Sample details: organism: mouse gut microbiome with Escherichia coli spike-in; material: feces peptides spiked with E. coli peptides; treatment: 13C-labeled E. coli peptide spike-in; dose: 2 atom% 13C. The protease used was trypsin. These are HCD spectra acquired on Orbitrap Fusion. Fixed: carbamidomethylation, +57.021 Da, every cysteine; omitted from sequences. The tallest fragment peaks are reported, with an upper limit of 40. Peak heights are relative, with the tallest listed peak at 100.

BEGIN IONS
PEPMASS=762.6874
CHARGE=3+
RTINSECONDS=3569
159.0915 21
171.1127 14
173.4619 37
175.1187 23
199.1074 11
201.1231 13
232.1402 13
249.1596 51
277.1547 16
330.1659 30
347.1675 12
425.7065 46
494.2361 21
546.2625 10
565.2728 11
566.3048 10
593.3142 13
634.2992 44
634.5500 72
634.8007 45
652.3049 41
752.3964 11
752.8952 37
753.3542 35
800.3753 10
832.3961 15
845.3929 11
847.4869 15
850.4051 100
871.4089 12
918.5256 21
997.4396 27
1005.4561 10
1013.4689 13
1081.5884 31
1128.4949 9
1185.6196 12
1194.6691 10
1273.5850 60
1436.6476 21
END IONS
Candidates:
  YLWEAHASSLDYPTSAFGDR [high, 99%]
Monoisotopic mass: 2285.0389 Da; Error: +0.6 ppm; Explained intensity: 60%; Cleavages seen: 12 of 19; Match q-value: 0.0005; Measured neutral mass: 2285.040 Da
Fragment assignments:
159.0915 immonium W
171.1127 int. PT-CO
175.1187 y1
199.1074 int. PT
201.1231 int. SL
249.1596 a2
277.1547 b2
347.1675 y3
425.7065 y8^2
494.2361 y4
565.2728 y5
634.2992 y6-H2O
652.3049 y6
753.3542 y7
800.3753 b6
832.3961 y8-H2O
850.4051 y8
871.4089 b7
1005.4561 y18^2
1013.4689 y9
1128.4949 y10
1273.5850 b11
1436.6476 b12